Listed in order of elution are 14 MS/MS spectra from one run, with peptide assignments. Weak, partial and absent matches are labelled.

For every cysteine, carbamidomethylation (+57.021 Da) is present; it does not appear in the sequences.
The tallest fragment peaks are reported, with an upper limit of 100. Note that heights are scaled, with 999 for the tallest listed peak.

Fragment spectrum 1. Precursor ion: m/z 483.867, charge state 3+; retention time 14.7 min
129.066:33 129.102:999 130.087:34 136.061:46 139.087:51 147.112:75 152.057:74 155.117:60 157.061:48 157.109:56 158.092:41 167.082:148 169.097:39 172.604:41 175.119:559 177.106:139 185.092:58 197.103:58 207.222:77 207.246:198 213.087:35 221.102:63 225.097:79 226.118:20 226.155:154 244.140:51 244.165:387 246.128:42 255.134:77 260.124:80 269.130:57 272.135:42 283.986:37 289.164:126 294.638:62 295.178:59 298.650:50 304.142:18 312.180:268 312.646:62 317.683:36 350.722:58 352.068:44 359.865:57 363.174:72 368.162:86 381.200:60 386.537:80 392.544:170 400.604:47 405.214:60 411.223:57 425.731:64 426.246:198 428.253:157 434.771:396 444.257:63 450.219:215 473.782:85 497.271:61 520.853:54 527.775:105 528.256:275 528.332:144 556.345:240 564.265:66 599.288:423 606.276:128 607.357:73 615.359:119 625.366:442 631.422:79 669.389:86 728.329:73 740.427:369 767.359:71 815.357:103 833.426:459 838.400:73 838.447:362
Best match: RSHS(+79.97)SSEASEHR, 65% / RSHSS(+79.97)SEASEHR, 30%
The site of the modification is ambiguous.
Labelled peaks, assuming the first:
175.119 y1
312.180 y2
528.256 y4
599.288 y5
728.329 y6
815.357 y7
244.140 b2
381.200 b3
157.109 y1-H2O
158.092 y1-NH3
450.219 b4-H3PO4
269.130 b5-H3PO4^2+
312.646 b6-H3PO4^2+

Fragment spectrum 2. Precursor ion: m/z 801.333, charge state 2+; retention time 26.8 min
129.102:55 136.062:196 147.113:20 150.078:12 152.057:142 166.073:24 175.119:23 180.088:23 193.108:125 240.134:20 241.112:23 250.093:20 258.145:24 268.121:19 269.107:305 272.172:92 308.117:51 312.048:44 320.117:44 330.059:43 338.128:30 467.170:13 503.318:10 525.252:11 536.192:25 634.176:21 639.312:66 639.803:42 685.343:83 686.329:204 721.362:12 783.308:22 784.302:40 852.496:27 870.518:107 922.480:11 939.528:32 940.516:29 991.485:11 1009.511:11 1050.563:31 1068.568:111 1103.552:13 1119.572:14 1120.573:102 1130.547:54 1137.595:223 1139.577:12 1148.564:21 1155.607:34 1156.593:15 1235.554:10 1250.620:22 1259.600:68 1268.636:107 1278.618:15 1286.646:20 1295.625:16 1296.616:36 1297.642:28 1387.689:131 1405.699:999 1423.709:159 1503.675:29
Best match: HMS(+79.97)ES(+79.97)PNRKVEK, 99%
Labelled peaks:
147.113 y1
503.318 y4
870.518 y7
269.107 b2
129.102 y1-H2O
258.145 y2-H2O
852.496 y7-H2O
939.528 y8-H3PO4
1068.568 y9-H3PO4
1148.564 y9-H2O
1235.554 y10-H3PO4
338.128 b3-H3PO4
467.170 b4-H3PO4
634.176 b5-H3PO4
241.112 a2

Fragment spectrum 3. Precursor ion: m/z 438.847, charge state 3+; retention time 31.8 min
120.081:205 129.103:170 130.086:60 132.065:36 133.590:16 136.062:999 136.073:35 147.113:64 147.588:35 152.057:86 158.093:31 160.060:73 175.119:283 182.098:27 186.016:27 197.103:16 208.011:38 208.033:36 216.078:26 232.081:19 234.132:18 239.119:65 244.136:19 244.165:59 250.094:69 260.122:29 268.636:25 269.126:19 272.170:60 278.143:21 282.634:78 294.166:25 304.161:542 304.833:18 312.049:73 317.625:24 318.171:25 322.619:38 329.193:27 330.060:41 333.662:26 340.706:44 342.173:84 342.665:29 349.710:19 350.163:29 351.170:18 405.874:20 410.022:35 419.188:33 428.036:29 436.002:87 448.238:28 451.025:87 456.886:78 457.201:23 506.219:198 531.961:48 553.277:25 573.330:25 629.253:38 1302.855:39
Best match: HRS(+79.97)NSFSDER, 90% / HRSNS(+79.97)FSDER, 5%
The site of the modification is ambiguous.
Labelled peaks, assuming the first:
175.119 y1
304.161 y2
419.188 y3
506.219 y4
294.166 b2
147.588 b2^2+
158.093 y1-NH3
182.098 b3-H3PO4^2+
239.119 b4-H3PO4^2+
282.634 b5-H3PO4^2+
322.619 b5-H2O^2+
457.201 b8-H3PO4^2+
120.081 immonium F

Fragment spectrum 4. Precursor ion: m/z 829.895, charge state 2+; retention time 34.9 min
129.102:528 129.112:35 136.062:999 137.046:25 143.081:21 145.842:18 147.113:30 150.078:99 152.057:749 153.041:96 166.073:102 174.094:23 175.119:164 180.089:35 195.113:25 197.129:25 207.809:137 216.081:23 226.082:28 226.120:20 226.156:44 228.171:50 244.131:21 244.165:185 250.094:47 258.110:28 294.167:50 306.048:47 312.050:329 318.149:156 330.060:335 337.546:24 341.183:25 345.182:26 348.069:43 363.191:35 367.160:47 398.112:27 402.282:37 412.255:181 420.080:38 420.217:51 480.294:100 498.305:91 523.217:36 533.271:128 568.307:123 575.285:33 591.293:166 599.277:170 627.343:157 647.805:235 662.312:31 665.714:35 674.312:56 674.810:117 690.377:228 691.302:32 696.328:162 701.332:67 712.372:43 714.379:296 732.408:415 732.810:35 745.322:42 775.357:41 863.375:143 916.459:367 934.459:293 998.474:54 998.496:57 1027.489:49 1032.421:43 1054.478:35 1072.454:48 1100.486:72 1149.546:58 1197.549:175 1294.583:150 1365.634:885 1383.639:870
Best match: AAVKQEPPGDSS(+79.97)PAPK, 55% / AAVKQEPPGDS(+79.97)SPAPK, 30%
The site of the modification is ambiguous.
Labelled peaks, assuming the first:
147.113 y1
244.165 y2
412.255 y4
143.081 b2
498.305 b5
627.343 b6
129.102 y1-H2O
226.156 y2-H2O
568.307 y6-H3PO4
934.459 y10-H3PO4
480.294 b5-H2O
1149.546 b12-H3PO4
575.285 b12-H3PO4^2+

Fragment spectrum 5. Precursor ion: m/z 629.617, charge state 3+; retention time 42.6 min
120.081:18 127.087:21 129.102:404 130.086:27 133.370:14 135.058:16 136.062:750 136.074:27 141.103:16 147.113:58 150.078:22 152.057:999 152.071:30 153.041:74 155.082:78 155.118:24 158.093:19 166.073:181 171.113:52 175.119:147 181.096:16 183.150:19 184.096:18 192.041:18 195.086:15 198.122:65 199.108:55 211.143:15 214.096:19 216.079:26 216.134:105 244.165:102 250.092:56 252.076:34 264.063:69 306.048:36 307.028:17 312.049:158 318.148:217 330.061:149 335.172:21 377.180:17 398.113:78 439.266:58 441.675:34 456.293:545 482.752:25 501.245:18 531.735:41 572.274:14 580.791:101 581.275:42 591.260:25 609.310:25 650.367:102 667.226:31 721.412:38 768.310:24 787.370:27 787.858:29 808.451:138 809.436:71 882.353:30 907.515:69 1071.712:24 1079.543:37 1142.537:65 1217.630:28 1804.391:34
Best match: SKS(+79.97)CQHGDVSAGHPLAR, 98%
Labelled peaks:
175.119 y1
456.293 y4
650.367 y6
721.412 y7
808.451 y8
907.515 y9
216.134 b2
158.093 y1-NH3
439.266 y4-NH3
787.370 y15-H3PO4^2+
198.122 b2-H2O
199.108 b2-NH3
882.353 b8-H3PO4
441.675 b8-H3PO4^2+

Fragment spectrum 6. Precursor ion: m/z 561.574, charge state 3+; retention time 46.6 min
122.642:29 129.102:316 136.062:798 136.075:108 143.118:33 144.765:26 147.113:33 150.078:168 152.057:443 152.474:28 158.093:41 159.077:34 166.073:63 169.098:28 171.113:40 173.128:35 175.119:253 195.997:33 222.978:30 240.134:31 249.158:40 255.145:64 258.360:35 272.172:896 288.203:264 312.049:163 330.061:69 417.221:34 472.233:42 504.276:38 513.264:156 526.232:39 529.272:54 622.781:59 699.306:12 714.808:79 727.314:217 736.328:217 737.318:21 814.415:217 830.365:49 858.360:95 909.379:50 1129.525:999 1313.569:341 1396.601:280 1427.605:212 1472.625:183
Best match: LGTS(+79.97)DGEEERQEPR, 55% / LGT(+79.97)SDGEEERQEPR, 40%
The site of the modification is ambiguous.
Labelled peaks, assuming the first:
175.119 y1
272.172 y2
529.272 y4
814.415 y6
472.233 y7^2+
1129.525 y9
622.781 y10^2+
171.113 b2
158.093 y1-NH3
255.145 y2-NH3
736.328 y13-H3PO4^2+
1313.569 b12-H3PO4
143.118 a2
159.077 GT internal

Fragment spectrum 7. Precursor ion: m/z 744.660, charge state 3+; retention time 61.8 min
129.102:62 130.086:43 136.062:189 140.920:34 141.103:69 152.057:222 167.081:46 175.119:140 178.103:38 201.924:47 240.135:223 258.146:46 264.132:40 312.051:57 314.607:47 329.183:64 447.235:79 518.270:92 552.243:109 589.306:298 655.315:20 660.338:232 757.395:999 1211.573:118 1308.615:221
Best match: ASVASDPES(+79.97)PPGGNEPAAASGQR, 80% / ASVAS(+79.97)DPESPPGGNEPAAASGQR, 10%
The site of the modification is ambiguous.
Labelled peaks, assuming the first:
175.119 y1
447.235 y4
518.270 y5
589.306 y6
660.338 y7
757.395 y8
1211.573 y13
1308.615 y14
258.146 b3
329.183 b4
240.135 b3-H2O
552.243 PPGGNE internal

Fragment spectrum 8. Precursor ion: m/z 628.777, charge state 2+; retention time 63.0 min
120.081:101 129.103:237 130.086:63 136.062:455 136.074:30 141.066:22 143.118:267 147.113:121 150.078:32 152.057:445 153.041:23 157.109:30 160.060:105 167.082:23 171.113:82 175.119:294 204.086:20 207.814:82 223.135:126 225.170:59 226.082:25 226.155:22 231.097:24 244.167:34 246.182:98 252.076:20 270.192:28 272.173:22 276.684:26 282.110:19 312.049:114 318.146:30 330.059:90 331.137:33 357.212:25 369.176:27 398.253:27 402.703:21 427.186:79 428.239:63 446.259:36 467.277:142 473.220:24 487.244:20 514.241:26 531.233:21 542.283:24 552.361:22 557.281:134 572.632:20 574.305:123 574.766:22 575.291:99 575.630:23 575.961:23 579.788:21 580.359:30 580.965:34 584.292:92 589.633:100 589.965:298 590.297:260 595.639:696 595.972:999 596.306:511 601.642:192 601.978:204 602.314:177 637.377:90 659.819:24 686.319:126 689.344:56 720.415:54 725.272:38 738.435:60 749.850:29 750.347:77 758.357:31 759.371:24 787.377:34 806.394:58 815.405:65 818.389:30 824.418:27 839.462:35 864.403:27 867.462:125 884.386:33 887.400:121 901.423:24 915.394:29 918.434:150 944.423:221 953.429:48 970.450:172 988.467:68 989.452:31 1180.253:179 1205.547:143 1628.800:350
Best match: GITS(+79.97)ENEAEVK, 80% / GIT(+79.97)SENEAEVK, 10%
The site of the modification is ambiguous.
Labelled peaks, assuming the first:
147.113 y1
246.182 y2
446.259 y4
689.344 y6
818.389 y7
171.113 b2
129.103 y1-H2O
130.086 y1-NH3
357.212 y3-H2O
887.400 y8-H3PO4
988.467 y9-H3PO4
143.118 a2
244.167 a3
579.788 parent-H3PO4^2+

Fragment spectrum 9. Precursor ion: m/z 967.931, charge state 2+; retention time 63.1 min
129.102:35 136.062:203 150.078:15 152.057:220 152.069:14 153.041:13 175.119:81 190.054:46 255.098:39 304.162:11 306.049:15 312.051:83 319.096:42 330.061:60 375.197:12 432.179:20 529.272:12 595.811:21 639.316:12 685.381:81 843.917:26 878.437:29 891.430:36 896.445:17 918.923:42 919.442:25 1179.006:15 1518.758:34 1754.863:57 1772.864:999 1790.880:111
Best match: (+42.01)-M(+15.99)EIQSGPQPGS(+79.97)PGRAER, 95%
Labelled peaks:
175.119 y1
304.162 y2
375.197 y3
685.381 y6
190.054 b1
319.096 b2
432.179 b3
595.811 y12-H3PO4^2+
639.316 y13-H3PO4^2+
1518.758 y15-H3PO4
255.098 b2-CH4SO
918.923 parent-H3PO4^2+

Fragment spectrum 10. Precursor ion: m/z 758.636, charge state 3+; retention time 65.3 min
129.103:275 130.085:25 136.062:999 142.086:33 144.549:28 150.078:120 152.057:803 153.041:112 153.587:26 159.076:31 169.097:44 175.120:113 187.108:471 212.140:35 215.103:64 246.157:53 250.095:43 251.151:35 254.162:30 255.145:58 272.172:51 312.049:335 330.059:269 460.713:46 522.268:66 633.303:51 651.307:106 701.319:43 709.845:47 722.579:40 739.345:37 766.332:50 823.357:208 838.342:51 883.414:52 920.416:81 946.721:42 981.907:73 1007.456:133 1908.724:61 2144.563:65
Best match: DVGTEPRS(+79.97)DDDSPGDESYPR, 40% / DVGT(+79.97)EPRSDDDSPGDESYPR, 35% / DVGTEPRSDDDS(+79.97)PGDESYPR, 10%
The site of the modification is ambiguous.
Labelled peaks, assuming the first:
175.120 y1
272.172 y2
522.268 y4
651.307 y5
766.332 y6
823.357 y7
920.416 y8
460.713 y8^2+
1007.456 y9
215.103 b2
254.162 y2-H2O
255.145 y2-NH3
633.303 y5-H2O
187.108 a2

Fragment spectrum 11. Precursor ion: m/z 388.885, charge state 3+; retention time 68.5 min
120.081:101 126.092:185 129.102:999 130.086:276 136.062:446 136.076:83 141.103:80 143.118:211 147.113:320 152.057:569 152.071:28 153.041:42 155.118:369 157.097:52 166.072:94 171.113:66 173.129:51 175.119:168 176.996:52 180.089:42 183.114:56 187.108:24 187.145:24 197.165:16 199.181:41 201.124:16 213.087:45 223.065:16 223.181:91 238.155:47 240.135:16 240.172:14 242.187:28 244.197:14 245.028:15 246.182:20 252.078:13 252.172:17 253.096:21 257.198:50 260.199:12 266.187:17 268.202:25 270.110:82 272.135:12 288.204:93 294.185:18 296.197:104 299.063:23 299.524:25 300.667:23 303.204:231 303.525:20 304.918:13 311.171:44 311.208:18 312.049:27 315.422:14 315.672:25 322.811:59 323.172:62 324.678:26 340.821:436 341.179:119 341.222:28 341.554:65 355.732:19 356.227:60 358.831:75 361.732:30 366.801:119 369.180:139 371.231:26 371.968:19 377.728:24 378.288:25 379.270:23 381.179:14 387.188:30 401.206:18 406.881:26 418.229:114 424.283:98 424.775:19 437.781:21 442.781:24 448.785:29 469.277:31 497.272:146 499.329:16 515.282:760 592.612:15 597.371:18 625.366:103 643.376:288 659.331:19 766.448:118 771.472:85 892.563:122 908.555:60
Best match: S(+79.97)LLKKPDGVK, 99%
Labelled peaks:
147.113 y1
246.182 y2
303.204 y3
418.229 y4
515.282 y5
643.376 y6
771.472 y7
442.781 y8^2+
499.329 y9^2+
129.102 y1-H2O
130.086 y1-NH3
401.206 y4-NH3
497.272 y5-H2O
625.366 y6-H2O
377.728 y7-NH3^2+
183.114 b2-H3PO4
296.197 b3-H3PO4
253.096 a2
356.227 parent-H3PO4^3+
270.110 PDG internal
341.179 KPD internal
469.277 KKPD internal

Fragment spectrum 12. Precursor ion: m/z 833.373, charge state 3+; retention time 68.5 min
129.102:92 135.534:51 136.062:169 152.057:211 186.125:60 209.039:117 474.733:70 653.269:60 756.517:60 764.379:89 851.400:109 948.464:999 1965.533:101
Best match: GKSS(+79.97)PKENPDDSEVPSSSGIDSAK, 40% / GKS(+79.97)SPKENPDDSEVPSSSGIDSAK, 10% / GKSSPKENPDDS(+79.97)EVPSSSGIDSAK, 10%
The site of the modification is ambiguous.
Labelled peaks, assuming the first:
764.379 y8
851.400 y9
948.464 y10
474.733 y10^2+
186.125 b2
129.102 y1-H2O

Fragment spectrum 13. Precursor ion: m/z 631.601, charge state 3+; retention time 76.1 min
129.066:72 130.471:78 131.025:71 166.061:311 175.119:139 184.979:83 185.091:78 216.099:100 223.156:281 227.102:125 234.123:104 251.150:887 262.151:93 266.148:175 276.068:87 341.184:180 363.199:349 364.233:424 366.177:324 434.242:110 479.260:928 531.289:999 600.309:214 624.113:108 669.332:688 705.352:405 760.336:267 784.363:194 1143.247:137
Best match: IHIDPESQDCS(+79.97)PATSR, 99%
Labelled peaks:
175.119 y1
262.151 y2
363.199 y3
434.242 y4
531.289 y5
266.148 y5^2+
251.150 b2
364.233 b3
479.260 b4
705.352 b6
600.309 y6-H3PO4
760.336 y7-H3PO4
223.156 a2
216.099 SQ internal
227.102 PE internal
366.177 HID internal

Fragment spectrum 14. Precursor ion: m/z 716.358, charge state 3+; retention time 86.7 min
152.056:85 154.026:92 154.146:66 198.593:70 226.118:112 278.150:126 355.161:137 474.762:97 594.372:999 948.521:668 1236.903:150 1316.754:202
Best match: SAT(+79.97)PPPAEPASLPQEPPKPR, 40% / S(+79.97)ATPPPAEPASLPQEPPKPR, 15%
The site of the modification is ambiguous.
Labelled peaks, assuming the first:
594.372 y5
948.521 y8
474.762 y8^2+
1316.754 y12
226.118 PQ internal
355.161 PQE internal

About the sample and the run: Sample organism: Mus musculus. Proteins were proteolysed with trypsin. Mass spectrometer used: Q Exactive HF.